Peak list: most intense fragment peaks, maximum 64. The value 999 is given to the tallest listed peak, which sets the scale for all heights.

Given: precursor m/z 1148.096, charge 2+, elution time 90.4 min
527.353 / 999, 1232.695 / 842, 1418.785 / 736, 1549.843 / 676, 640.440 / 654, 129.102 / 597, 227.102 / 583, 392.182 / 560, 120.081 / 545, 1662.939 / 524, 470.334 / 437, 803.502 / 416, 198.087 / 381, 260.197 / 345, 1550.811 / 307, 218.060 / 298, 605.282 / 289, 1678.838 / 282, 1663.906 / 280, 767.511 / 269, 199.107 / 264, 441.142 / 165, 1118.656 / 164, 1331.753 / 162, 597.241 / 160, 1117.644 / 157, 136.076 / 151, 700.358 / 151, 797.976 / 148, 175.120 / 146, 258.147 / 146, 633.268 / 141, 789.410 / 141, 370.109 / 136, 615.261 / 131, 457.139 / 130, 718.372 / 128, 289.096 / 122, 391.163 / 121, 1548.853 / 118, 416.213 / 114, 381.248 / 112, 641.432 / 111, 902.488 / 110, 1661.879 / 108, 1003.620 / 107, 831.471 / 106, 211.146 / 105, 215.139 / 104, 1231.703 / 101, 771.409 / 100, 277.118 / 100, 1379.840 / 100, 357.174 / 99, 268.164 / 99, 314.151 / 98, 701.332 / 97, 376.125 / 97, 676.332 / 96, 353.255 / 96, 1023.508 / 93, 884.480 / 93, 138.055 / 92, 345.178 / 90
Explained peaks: 260.197 = y2 +LK | 470.334 = y4 +PI | 527.353 = y5 +G | 640.440 = y6 +L | 803.502 = y7 +Y | 1003.620 = y9 +SL | 1118.656 = y10 +N(deam) | 1232.695 = y11 +N | 1331.753 = y12 +V | 1418.785 = y13 +S | 1549.843 = y14 +M | 1662.939 = y15 +I | 218.060 = b2 +GC(cam) | 289.096 = b3 +A | 376.125 = b4 +S | 633.268 = b7 +TGV | 129.102 = y1-H2O | 615.261 = b7-H2O | 211.146 = internal PI | 258.147 = internal TGV | 268.164 = internal LGP | 345.178 = internal STGV | 381.248 = internal LGPI | 136.076 = imm(Y)
Potential peptides:
  GC(cam)ASTGVIMSVNN(deam)SLYLGPILK [55%]
  GC(cam)ASTGVIMSVN(deam)NSLYLGPILK [45%]
Too few site-determining ions to place the modification firmly.
Observed mass: 2294.177 Da

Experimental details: Biological source: Homo sapiens. Cleaved with trypsin. Dissociation method: HCD.